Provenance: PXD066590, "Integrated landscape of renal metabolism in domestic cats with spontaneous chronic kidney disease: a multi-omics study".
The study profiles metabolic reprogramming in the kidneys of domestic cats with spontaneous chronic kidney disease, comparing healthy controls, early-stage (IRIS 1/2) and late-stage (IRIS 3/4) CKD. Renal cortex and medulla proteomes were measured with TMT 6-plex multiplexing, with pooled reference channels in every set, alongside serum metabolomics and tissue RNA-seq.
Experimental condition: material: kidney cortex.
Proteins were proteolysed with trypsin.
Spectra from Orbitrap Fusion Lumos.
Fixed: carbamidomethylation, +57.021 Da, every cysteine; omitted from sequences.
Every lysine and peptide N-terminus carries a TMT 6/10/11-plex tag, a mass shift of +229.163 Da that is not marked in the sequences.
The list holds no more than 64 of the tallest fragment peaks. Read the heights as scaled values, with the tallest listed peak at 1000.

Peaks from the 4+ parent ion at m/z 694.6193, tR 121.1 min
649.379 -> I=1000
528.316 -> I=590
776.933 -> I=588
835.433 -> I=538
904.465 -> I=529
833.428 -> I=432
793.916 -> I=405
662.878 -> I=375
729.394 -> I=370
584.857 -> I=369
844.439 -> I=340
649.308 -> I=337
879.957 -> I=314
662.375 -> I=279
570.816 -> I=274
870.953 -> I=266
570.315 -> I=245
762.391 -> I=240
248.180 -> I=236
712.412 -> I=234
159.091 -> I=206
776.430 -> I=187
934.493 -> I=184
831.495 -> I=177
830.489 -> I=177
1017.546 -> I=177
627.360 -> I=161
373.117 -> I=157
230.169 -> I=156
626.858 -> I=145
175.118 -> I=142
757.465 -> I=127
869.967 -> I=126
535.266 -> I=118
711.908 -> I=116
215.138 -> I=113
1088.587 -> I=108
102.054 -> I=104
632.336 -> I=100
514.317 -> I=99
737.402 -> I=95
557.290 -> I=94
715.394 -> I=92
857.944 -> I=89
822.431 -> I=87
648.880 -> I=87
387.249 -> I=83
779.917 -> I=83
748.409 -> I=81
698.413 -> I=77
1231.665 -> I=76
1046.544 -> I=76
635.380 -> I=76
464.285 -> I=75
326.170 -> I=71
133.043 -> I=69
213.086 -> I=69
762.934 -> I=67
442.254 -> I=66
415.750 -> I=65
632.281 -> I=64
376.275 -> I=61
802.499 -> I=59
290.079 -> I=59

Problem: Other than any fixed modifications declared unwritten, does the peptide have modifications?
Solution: No modifications to list.

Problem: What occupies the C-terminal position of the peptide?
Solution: Arginine [R].

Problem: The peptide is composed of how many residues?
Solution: Residues: 21.

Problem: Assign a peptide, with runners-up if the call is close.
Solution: DKAPGQLECETAIAALNSCLR, probability 0.99

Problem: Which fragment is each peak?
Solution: imm(E) 102.054; imm(C(cam)) 133.043; y1 175.118; cleaved tag 230.169; int. EC 290.079; b3^2 387.249; b5^2 464.285; b6^2 528.316; y4 535.266; b7^2 584.857; y5-17 632.281; y5 649.308; b8^2 649.379; b9^2 729.394; y6 762.391; b10^2 793.916; y7 833.428; b11-18^2 835.433; b11^2 844.439; b12-18^2 870.953; b12^2 879.957; y8 904.465; y9 1017.546; y10 1088.587

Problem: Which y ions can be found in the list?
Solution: y1, y4, y5, y6, y7, y8, y9 and y10.

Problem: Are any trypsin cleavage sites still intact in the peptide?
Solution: Missed cleavages: 1; C-terminal to K2.

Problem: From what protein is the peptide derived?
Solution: Talin 1 (TLN1, A0ABI7X3Y4), residues 1670 to 1690.

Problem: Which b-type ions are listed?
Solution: b3, b5, b6, b7, b8, b9, b10, b11 and b12.